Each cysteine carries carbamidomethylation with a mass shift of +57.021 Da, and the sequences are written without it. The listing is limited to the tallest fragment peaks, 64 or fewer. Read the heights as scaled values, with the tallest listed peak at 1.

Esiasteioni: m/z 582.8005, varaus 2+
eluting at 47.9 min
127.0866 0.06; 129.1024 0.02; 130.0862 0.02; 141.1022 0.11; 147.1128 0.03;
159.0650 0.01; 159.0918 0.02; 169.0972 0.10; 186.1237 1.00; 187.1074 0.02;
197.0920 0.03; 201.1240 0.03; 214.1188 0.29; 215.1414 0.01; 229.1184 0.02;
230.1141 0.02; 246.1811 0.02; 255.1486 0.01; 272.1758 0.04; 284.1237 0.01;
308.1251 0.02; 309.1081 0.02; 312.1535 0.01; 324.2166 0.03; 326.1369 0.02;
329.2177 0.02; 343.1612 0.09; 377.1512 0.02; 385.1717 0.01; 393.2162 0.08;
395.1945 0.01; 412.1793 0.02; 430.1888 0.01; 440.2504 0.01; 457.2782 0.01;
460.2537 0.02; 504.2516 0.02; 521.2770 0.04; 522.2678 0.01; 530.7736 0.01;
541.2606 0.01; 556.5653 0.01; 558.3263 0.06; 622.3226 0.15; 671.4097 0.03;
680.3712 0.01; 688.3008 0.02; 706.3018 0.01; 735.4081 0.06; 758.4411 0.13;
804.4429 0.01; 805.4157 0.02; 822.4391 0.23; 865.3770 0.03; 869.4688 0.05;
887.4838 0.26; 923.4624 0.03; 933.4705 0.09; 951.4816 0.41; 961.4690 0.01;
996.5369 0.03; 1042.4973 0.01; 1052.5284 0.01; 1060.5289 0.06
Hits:
1) NVESLTQM(+15.99)VK: almost certain
Modifications: oxidation on M8
Molecular formula: C48H85N13O18S
Precursor error: +0.7 ppm
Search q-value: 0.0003
Organism: Ramazzottius varieornatus
Marked peaks: 129.1024 (y1-H2O), 130.0862 (y1-NH3), 147.1128 (y1), 186.1237 (a2), 197.0920 (b2-NH3), 201.1240 (internal SL), 214.1188 (b2), 229.1184 (internal VE), 230.1141 (internal TQ), 246.1811 (y2), 326.1369 (b3-NH3), 329.2177 (y3-CH4SO), 343.1612 (b3), 377.1512 (internal TQM(+15.99)), 393.2162 (y3), 412.1793 (b4-H2O), 430.1888 (b4), 457.2782 (y4-CH4SO), 504.2516 (y4-NH3), 521.2770 (y4), 558.3263 (y5-CH4SO), 622.3226 (y5), 671.4097 (y6-CH4SO), 735.4081 (y6), 758.4411 (y7-CH4SO), 805.4157 (y7-NH3), 822.4391 (y7), 887.4838 (y8-CH4SO), 933.4705 (y8-H2O), 951.4816 (y8)

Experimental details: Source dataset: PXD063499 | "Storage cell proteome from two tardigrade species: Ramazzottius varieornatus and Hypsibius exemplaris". The study's record names Ramazzottius varieornatus and Hypsibius exemplaris. The sample: material: storage cells; treatment: starved 48 h. Proteolysis: trypsin. Fragmentation was carried out by HCD, with Orbitrap Exploris 480 as the instrument.